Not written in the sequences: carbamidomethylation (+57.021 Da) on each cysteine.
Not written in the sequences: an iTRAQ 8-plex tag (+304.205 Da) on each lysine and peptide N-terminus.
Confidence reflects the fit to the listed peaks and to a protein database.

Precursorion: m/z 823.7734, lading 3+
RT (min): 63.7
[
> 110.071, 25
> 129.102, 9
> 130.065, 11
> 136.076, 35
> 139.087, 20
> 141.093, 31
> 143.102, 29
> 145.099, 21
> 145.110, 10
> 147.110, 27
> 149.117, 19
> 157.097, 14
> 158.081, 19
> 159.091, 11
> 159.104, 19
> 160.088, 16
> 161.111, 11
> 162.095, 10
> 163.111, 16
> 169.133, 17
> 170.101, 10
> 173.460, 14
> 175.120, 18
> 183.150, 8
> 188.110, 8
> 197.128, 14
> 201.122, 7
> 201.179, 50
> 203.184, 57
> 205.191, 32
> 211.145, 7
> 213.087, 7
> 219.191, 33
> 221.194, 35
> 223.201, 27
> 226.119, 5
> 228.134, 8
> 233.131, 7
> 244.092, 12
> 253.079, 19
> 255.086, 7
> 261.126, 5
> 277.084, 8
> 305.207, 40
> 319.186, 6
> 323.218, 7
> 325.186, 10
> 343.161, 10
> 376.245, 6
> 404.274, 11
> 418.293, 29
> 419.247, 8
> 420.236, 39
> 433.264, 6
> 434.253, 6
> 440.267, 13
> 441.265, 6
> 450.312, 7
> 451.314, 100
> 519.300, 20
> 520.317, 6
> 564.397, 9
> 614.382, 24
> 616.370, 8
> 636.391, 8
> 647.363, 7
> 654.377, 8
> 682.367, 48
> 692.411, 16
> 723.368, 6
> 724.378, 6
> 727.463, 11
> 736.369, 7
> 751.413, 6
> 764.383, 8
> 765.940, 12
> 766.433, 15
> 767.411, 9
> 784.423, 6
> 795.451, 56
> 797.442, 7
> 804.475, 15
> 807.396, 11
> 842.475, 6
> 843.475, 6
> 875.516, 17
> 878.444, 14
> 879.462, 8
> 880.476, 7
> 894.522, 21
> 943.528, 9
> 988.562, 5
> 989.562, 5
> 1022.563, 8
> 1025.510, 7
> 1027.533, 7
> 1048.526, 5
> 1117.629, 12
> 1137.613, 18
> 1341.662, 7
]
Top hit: DVYIVQDLM(+15.99)ETDLYK
Posterior probability: 0.99
Chemical formula: C97[13C]14H177N23[15N]2O35S
Theoretical neutral mass: 2468.2970 Da
Precursor mass error: +0.6 ppm
Cleavages seen: 12 of 14
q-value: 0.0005
Observed mass: 2468.298 Da
Assignments:
m/z 451.314: y1
m/z 614.382: y2
m/z 727.463: y3
m/z 842.475: y4
m/z 943.528: y5
m/z 724.378: y9(2+)
m/z 420.236: b1
m/z 519.300: b2
m/z 682.367: b3
m/z 795.451: b4
m/z 894.522: b5
m/z 1022.563: b6
m/z 1137.613: b7
m/z 654.377: a3
m/z 343.161: int(VQD)
m/z 136.076: Imm-Y
m/z 843.475: y4 isotope

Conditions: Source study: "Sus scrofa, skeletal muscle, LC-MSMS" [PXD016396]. Organism: Sus scrofa domesticus. Recorded for this sample: run type: fraction series; strain: Duroc x Landrace x Large White crossbred; material: longissimus dorsi skeletal muscle; multiplexed diets: control (1.31% lysine), lysine deficiency (0.83% lysine), lysine rescue, pooled reference; fraction: 10. For digestion, trypsin was used. The fragmentation method was HCD, and the measurements were made on Orbitrap Fusion.